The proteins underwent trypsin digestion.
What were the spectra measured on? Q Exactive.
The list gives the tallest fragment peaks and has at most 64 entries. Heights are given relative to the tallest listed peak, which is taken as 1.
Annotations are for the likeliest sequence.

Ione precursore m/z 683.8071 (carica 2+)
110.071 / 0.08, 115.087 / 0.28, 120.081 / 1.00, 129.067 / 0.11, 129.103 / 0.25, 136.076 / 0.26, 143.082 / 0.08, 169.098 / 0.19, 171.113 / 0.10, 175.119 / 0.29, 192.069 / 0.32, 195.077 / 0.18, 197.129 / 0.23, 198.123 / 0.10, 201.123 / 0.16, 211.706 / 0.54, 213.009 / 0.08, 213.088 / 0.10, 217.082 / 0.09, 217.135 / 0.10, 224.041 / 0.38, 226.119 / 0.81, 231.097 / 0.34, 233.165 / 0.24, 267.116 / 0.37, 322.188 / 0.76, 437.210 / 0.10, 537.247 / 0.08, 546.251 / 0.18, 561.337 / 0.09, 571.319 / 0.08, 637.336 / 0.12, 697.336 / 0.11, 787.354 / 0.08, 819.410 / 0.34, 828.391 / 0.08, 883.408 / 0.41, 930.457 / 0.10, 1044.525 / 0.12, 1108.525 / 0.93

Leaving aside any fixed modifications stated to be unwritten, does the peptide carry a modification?
Yes, it carries oxidation on M6.

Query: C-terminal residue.
Arginine, i.e. R.

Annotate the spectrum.
175.12 (y1); 322.19 (y2); 437.21 (y3); 697.34 (y5); 883.41 (y6); 1108.53 (y8); 819.41 (y6-CH4SO); 1044.53 (y8-CH4SO); 546.25 (y8-NH3++); 231.10 (a2); 198.12 (int PQ-CO); 226.12 (int PQ); 120.08 (immonium F)

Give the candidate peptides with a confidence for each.
- EEPQWM(ox)LDFR (0.99)

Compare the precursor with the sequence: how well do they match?
The calculated value is m/z 683.8084, and the resulting error is -2.0 ppm.

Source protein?
Iron-sulfur cluster assembly protein SufB (sufB, O32162), residues 42 to 51.

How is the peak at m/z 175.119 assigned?
The peak at m/z 175.119 belongs to y1, i.e. the last residue (R), charge 1+.

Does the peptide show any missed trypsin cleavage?
No site was missed.